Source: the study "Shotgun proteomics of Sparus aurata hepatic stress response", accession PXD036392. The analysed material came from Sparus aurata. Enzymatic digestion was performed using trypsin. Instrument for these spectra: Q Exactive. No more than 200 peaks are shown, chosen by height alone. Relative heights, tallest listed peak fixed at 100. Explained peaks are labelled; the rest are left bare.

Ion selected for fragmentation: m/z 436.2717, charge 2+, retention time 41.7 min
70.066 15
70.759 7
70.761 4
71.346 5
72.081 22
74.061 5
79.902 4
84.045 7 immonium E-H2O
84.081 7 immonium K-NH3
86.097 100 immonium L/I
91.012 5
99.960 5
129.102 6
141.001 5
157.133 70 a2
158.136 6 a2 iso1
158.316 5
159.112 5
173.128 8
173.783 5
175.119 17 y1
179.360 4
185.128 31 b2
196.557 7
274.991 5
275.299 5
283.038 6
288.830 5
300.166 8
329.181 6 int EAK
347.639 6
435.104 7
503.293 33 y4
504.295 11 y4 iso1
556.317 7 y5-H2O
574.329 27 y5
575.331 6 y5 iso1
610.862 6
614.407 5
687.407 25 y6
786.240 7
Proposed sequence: ALLAEAKR (highly likely)
Monoisotopic mass: 870.5287 Da
Mass error: +0.2 ppm
Bond coverage: 4 of 7
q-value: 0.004
Organism: Sparus aurata
Precursor neutral mass: 870.529 Da
Stretches of unproven order: A1-L2, E5-K7